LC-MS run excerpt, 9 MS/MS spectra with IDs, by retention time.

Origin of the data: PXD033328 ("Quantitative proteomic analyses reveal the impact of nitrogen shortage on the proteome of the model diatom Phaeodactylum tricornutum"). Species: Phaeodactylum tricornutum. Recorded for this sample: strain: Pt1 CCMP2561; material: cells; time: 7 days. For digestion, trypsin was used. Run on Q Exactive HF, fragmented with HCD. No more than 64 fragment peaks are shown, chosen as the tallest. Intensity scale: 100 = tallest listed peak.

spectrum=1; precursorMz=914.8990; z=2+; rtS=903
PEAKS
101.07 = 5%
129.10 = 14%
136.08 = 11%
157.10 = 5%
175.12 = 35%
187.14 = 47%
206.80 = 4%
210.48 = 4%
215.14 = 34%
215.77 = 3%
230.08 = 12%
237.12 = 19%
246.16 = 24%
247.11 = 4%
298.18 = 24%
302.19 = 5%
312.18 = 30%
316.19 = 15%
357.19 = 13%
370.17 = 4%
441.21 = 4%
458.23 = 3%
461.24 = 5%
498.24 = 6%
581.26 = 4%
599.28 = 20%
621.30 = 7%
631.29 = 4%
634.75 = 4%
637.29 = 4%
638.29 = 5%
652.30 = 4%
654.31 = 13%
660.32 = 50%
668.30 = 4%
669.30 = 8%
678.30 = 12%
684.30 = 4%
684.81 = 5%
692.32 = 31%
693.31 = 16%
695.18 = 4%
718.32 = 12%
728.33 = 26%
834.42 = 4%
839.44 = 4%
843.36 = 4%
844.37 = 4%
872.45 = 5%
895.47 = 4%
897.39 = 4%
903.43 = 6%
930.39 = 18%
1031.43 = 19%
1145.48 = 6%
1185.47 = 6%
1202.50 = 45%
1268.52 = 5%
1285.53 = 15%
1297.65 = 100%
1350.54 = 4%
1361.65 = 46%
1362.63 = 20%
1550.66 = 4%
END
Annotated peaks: 136.08 = imm(Y); 175.12 = y1; 187.14 = a2; 215.14 = b2; 298.18 = b3-H2O; 312.18 = y2; 316.19 = b3; 461.24 = b4-H2O; 498.24 = y4; 599.28 = y5; 728.33 = y6; 843.36 = y7; 844.37 = y7 iso1; 930.39 = y8; 1031.43 = y9; 1145.48 = y10; 1185.47 = y11-NH3; 1202.50 = y11; 1285.53 = y12-CH4SO
Matches:
1. TLTYM[+15.9949]GNTSDETGEHR at M+1 (firm, 99%)
Mods: oxidation on M5; Precursor neutral mass: 1827.783 Da (M+1 peak); Stretches of unproven order: T1-L2, Y4-M5, G13-E14

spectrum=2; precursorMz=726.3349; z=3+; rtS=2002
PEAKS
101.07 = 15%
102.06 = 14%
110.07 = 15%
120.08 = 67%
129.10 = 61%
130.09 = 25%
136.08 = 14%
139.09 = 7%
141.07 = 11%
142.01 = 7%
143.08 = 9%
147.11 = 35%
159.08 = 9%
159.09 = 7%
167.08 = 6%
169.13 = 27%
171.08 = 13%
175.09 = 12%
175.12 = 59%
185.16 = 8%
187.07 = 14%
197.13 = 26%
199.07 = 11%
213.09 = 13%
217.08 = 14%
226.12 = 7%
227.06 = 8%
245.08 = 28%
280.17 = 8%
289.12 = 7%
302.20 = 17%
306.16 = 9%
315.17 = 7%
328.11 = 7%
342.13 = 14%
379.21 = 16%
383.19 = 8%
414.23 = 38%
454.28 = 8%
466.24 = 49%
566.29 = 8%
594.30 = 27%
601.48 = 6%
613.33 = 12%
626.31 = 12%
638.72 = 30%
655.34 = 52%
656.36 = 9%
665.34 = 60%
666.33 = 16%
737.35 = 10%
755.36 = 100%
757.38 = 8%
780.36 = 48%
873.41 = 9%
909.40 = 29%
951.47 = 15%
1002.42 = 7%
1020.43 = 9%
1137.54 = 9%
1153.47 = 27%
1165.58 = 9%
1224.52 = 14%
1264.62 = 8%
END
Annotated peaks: 101.07 = imm(Q); 102.06 = imm(E); 120.08 = imm(F); 159.08 = AD-CO internal; 169.13 = PV-CO internal; 175.12 = y1; 187.07 = AD internal; 197.13 = PV internal; 213.09 = DP internal; 217.08 = DE-CO internal; 227.06 = DE-H2O internal; 245.08 = DE internal; 328.11 = DPD internal; 342.13 = PDE internal; 379.21 = y3; 383.19 = AVDP internal; 414.23 = b4; 466.24 = y4; 594.30 = y5; 626.31 = b6; 665.34 = y6; 737.35 = b7-H2O; 755.36 = b7; 780.36 = y7; 909.40 = y8; 951.47 = b9; 1020.43 = y9-H2O; 1137.54 = b11; 1153.47 = y10; 1224.52 = y11
Matches:
1. KAVDPDEPVADEEDAQSGFR at M+2 (firm, 99%)
Mods: none; Precursor neutral mass: 2175.983 Da (M+2 peak); Stretches of unproven order: K1-D4, P5-D6, P8-V9, G18-F19

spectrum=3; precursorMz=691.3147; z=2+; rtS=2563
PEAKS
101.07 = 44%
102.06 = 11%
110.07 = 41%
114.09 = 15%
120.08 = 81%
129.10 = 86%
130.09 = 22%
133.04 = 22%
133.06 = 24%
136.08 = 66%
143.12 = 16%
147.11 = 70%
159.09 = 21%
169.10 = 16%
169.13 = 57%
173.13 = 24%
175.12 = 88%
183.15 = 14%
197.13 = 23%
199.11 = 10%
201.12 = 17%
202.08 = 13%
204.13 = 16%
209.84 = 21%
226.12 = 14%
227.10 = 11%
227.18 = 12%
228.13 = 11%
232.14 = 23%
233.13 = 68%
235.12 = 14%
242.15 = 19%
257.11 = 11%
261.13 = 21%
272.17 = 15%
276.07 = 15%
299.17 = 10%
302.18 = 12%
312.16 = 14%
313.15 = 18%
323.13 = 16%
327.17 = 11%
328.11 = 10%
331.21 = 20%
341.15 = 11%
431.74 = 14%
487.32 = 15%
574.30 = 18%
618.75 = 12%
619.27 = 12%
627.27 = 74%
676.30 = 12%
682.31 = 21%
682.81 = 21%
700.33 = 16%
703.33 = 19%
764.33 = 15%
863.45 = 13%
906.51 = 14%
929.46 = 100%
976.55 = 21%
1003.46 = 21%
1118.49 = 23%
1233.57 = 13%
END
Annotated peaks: 102.06 = imm(E); 159.09 = imm(W); 175.12 = y1; 197.13 = b2-CH4SO; 232.14 = y2; 233.13 = a2; 261.13 = b2; 312.16 = b3-CH4SO; 331.21 = y3; 574.30 = y5; 703.33 = y6; 1003.46 = y8; 1118.49 = y9
Matches:
1. M[+15.9949]LDNWENEVGR at M+3 (firm, 99%)
Mods: oxidation on M1; Precursor neutral mass: 1380.615 Da (M+3 peak); Stretches of unproven order: M1-L2, N4-W5, N7-E8

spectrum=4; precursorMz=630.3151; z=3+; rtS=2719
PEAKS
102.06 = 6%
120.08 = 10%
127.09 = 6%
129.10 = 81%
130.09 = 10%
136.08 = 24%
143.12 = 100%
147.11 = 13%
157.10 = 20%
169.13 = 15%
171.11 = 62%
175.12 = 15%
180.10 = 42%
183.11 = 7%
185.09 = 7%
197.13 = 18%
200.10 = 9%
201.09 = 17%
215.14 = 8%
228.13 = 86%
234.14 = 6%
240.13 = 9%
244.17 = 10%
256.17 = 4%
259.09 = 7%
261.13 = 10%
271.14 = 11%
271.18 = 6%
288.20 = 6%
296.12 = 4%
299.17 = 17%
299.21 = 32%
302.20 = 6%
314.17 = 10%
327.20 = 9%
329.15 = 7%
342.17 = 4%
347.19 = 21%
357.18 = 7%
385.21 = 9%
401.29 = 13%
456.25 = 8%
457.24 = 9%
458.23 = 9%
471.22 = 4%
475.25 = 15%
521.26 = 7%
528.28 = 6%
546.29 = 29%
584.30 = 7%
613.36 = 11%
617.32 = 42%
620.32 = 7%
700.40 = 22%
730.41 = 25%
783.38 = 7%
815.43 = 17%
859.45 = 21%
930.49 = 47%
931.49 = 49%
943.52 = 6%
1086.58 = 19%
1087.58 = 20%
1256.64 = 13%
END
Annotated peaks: 102.06 = imm(E); 175.12 = y1; 197.13 = b2-CH4SO; 261.13 = b2; 271.18 = y2-NH3; 288.20 = y2; 401.29 = y3; 528.28 = y9-NH3^2; 613.36 = y5; 620.32 = y11-NH3^2; 700.40 = y6; 815.43 = y7; 943.52 = y8; 1256.64 = y11
Matches:
1. LM[+15.9949]EELPSEKDSPDIIR at M+1 (good, 90%)
Mods: oxidation on M2; Precursor neutral mass: 1887.923 Da (M+1 peak); Stretches of unproven order: L1-M2, E3-L5, P6-E8, P12-D13

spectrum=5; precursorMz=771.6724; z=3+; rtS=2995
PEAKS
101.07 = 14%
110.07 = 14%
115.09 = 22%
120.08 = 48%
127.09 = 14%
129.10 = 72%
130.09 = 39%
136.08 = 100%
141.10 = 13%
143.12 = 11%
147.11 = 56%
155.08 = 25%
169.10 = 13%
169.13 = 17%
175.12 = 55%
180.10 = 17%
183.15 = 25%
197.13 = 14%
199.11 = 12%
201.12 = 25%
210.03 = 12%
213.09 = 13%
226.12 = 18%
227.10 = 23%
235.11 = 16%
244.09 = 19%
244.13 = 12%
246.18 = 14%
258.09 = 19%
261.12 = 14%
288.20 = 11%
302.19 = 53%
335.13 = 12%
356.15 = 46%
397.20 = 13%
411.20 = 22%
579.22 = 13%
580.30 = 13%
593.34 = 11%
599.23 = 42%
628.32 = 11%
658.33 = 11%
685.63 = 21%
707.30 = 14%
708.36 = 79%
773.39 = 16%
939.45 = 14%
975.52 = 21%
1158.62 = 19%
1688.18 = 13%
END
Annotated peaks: 101.07 = a2; 129.10 = y1-H2O; 130.09 = y1-NH3; 136.08 = imm(Y); 147.11 = y1; 244.09 = b3; 246.18 = y2; 335.13 = GNY internal; 356.15 = PEE internal; 579.22 = PC[+57.0215]TGY internal; 580.30 = y5; 599.23 = b6; 708.36 = y7; 975.52 = y10
Matches:
1. AGDPEEPC[+57.0215]TGYC[+57.0215]GPIGAGNYVK at M+1 (good, 90%)
Mods: carbamidomethylation on C8 and carbamidomethylation on C12; Precursor neutral mass: 2311.995 Da (M+1 peak); Stretches of unproven order: A1-D3, P4-E6, P7-C12, G13-I15, G16-A17, G18-Y20

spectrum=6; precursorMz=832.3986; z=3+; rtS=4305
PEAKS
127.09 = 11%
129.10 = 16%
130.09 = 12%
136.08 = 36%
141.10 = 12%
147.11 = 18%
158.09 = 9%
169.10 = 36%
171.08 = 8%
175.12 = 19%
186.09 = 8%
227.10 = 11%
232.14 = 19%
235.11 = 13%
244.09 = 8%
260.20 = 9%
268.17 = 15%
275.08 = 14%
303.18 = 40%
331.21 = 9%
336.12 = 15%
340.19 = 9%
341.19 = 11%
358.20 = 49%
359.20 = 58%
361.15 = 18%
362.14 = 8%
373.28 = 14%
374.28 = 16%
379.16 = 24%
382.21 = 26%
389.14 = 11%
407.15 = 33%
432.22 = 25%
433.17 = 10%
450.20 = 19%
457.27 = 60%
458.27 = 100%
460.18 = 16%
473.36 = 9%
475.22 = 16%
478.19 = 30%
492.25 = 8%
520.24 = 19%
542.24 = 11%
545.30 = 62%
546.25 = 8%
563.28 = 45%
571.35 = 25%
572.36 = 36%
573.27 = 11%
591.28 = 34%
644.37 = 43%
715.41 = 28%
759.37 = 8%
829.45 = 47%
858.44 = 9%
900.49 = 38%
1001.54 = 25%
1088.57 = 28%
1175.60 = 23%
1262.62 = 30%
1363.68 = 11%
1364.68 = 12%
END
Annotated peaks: 136.08 = imm(Y); 141.10 = PA-CO internal; 158.09 = y1-NH3; 169.10 = PA internal; 175.12 = y1; 186.09 = AN internal; 232.14 = y2; 235.11 = YA internal; 244.09 = b3; 268.17 = PAV internal; 275.08 = NC[+57.0215] internal; 303.18 = y3; 336.12 = N[+0.9840]GY internal; 379.16 = a4; 382.21 = PAVN internal; 389.14 = b4-H2O; 407.15 = b4; 432.22 = y4; 450.20 = a5; 460.18 = b5-H2O; 478.19 = b5; 542.24 = PAVNC[+57.0215] internal; 545.30 = y5; 563.28 = a6; 573.27 = b6-H2O; 591.28 = b6; 644.37 = y6; 715.41 = y7; 759.37 = b8; 829.45 = y8; 858.44 = b9; 900.49 = y9; 1001.54 = y10; 1088.57 = y11; 1175.60 = y12; 1262.62 = y13; 1363.68 = y14; 1364.68 = y14 iso1
Matches:
1. AN[+0.9840]GYAIPAVNC[+57.0215]TSSSTANAVLEAGR (good, 90%)
Mods: deamidation on N2 and carbamidomethylation on C11; Precursor neutral mass: 2494.174 Da; Stretches of unproven order: A1-G3, P7-A8, N10-C11

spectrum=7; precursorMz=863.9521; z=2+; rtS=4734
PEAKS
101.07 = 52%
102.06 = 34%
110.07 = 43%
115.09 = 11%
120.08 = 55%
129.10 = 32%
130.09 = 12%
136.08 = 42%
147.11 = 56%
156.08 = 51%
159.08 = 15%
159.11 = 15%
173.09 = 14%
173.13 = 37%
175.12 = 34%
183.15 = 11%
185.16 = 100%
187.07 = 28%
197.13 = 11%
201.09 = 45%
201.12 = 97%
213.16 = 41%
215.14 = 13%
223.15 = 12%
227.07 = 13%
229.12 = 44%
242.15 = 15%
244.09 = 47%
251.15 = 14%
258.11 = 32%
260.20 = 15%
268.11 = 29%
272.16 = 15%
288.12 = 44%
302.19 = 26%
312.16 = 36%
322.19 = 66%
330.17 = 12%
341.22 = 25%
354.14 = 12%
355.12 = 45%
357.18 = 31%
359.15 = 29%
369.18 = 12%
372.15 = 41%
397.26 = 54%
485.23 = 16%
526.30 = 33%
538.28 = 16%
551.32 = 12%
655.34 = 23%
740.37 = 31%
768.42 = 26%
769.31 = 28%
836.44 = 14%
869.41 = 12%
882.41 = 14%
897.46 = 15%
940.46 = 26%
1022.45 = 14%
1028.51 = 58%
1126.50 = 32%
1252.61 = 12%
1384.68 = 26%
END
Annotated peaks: 101.07 = imm(Q); 102.06 = imm(E); 110.07 = imm(H); 129.10 = y1-H2O; 130.09 = y1-NH3; 147.11 = y1; 185.16 = a2; 213.16 = b2; 260.20 = y2; 341.22 = b3; 357.18 = IQD internal; 372.15 = QDQ internal; 397.26 = y3; 526.30 = y4; 655.34 = y5; 768.42 = y6; 897.46 = y7; 940.46 = b8-NH3; 1028.51 = y8; 1252.61 = y10-NH3; 1384.68 = y11
Matches:
1. VIQDQIMELEEHIK at M+2 (firm, 99%)
Mods: none; Precursor neutral mass: 1725.890 Da (M+2 peak); Stretches of unproven order: V1-I2, D4-I6

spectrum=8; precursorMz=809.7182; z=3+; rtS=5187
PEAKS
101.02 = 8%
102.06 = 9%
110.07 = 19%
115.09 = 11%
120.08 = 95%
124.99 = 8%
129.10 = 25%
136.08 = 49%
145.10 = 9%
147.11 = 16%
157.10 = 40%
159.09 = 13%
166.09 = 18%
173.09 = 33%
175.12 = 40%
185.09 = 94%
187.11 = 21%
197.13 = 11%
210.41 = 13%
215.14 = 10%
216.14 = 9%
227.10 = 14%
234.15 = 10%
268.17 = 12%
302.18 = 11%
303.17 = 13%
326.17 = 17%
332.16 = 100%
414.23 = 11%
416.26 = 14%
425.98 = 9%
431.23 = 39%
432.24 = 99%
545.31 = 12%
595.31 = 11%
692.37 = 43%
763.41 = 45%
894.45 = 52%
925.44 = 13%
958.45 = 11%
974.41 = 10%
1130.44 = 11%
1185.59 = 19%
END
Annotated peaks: 102.06 = imm(E); 110.07 = imm(H); 120.08 = imm(F); 136.08 = imm(Y); 145.10 = a2; 173.09 = b2; 175.12 = y1; 268.17 = b3-H2O; 303.17 = y3; 416.26 = y4; 545.31 = y5; 692.37 = y6; 763.41 = y7; 894.45 = y8; 925.44 = y17-H2O^2
Matches:
1. ATLTDGAYHDVDSSVMAFEIAGR at M+1 (good, 90%)
Mods: none; Precursor neutral mass: 2426.133 Da (M+1 peak); Stretches of unproven order: A1-T2, L3-V15, A21-G22

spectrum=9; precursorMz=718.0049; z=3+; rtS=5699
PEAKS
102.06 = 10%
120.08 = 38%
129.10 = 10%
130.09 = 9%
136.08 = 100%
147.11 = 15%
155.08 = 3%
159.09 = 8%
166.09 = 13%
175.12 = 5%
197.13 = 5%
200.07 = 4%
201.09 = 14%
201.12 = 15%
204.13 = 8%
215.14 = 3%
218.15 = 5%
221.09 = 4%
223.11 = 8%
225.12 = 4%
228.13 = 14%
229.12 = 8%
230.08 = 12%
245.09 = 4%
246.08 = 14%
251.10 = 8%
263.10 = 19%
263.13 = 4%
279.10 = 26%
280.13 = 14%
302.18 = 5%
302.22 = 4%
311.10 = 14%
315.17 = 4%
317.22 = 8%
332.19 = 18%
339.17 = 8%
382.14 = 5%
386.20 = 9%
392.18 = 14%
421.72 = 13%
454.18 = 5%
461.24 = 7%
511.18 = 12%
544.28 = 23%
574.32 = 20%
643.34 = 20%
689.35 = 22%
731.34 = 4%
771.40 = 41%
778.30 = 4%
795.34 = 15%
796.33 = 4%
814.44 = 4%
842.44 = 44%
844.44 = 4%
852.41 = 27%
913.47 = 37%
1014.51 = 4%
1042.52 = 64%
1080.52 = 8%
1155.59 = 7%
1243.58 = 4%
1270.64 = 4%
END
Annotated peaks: 102.06 = imm(E); 129.10 = y1-H2O; 130.09 = y1-NH3; 136.08 = imm(Y); 147.11 = y1; 201.12 = y2-NH3; 218.15 = y2; 311.10 = b2; 315.17 = y3-NH3; 332.19 = y3; 382.14 = b3; 392.18 = IYD internal; 461.24 = y4; 511.18 = b4; 574.32 = y5; 689.35 = y6; 731.34 = b7-CH4SO; 778.30 = b7-NH3; 795.34 = b7; 852.41 = y7; 1080.52 = y9; 1243.58 = y10
Matches:
1. YM[+15.9949]AEINGIYDLYDLENAK at M+1 (firm, 98%)
Mods: oxidation on M2; Precursor neutral mass: 2150.993 Da (M+1 peak); Stretches of unproven order: Y1-M2, I5-G7, D10-L11